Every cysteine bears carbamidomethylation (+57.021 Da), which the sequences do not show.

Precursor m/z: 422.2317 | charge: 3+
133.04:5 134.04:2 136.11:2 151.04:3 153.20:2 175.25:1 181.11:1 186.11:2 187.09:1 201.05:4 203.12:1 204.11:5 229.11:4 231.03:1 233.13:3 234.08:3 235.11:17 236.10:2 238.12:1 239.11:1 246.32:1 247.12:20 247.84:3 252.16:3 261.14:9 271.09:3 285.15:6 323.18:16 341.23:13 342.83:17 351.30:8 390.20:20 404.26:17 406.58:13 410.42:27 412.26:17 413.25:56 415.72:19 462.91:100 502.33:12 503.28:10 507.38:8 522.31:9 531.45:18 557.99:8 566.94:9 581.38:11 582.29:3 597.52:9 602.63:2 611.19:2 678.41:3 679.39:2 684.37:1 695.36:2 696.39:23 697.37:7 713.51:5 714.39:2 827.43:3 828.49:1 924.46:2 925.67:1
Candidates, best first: {"AK(+4)HPMDTEVTK(+4)": "very high"}
Modifications: a SILAC label on K2 and a SILAC label on K11 | Theoretical neutral mass: 1263.6733 Da | Precursor error: -0.0 ppm | Matched intensity: 51% | Cleavages seen: 9 of 10 | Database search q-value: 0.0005 | Source protein: AP-2 complex subunit alpha-2 (AP2A2, O94973) | Residues: 857-867 | Species: Homo sapiens | Measured neutral mass: 1263.673 Da | Residues the ladder does not order: T7-E8
Explained peaks:
  151.04 y1
  204.11 b2
  235.11 y2-NH3
  252.16 y2
  285.15 b5++
  323.18 b3-H2O
  341.23 b3
  342.83 b6++
  351.30 y3
  462.91 y8++
  507.38 b9++
  522.31 y9-H2O++
  531.45 y9++
  557.99 b10++
  581.38 y5
  582.29 y5 isotope
  597.52 y10++
  678.41 y6-H2O
  684.37 b6
  696.39 y6
  697.37 y6 isotope
  827.43 y7
  828.49 y7 isotope
  924.46 y8

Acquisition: Sample origin: Homo sapiens. Sample details: strain: Flp-In T-REx 293; material: cells; time: 3 h induction. The proteins underwent trypsin digestion. The instrument used was LTQ Orbitrap Elite. Fragments were measured at unit resolution, so match them within 0.5 m/z.